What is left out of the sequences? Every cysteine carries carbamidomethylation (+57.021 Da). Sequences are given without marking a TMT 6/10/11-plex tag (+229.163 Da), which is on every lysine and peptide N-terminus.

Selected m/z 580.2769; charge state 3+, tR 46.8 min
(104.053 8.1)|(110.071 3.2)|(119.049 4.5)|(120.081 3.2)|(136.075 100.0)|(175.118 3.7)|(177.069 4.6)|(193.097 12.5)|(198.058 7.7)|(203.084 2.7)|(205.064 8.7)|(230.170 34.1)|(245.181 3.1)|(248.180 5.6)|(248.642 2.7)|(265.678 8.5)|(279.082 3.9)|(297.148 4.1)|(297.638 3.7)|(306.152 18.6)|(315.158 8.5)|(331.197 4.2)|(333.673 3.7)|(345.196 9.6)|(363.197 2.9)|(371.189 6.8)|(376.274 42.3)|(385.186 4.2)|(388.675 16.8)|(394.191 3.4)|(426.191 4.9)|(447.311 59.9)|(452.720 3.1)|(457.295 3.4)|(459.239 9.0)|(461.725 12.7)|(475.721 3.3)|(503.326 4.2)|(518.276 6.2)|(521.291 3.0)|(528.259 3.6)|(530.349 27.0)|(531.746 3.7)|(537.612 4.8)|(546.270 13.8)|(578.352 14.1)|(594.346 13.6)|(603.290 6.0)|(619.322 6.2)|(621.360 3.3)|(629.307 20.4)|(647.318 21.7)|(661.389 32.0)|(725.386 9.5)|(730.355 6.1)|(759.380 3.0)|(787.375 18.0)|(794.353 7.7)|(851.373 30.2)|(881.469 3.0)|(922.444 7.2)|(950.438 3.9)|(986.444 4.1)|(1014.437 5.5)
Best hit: DNSTM[Oxidation]GYM[Oxidation]MAK - 0.60 / DNSTM[Oxidation]GYMM[Oxidation]AK - 0.40
Positional isomers that this scan does not fully resolve.
From protein: Heat shock protein HSP 90-beta (Hsp90ab1, P11499); Protein positions: 613-623; Observed mass: 1737.809 Da
Peaks accounted for, taking the likeliest candidate:
* 376.274 = y1
* 447.311 = y2
* 578.352 = y3
* 725.386 = y4
* 363.197 = y4++
* 345.196 = b1
* 459.239 = b2
* 546.270 = b3
* 647.318 = b4
* 794.353 = b5
* 851.373 = b6
* 1014.437 = b7
* 661.389 = y4-CH4SO
* 331.197 = y4-CH4SO++
* 881.469 = y6-CH4SO
* 528.259 = b3-H2O
* 629.307 = b4-H2O
* 730.355 = b5-CH4SO
* 787.375 = b6-CH4SO
* 950.438 = b7-CH4SO
* 518.276 = a3
* 619.322 = a4
* 986.444 = a7
* 177.069 = int. M[Oxidation]G-CO
* 203.084 = int. MA
* 205.064 = int. M[Oxidation]G
* 279.082 = int. M[Oxidation]M
* 104.053 = imm. M
* 136.075 = imm. Y
* 230.170 = tag ion

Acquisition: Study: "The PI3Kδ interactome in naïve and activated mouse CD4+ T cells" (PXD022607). The sample comes from Mus musculus. Protein cleavage by trypsin. For these measurements the instrument was Q Exactive Plus and fragmentation was done by HCD.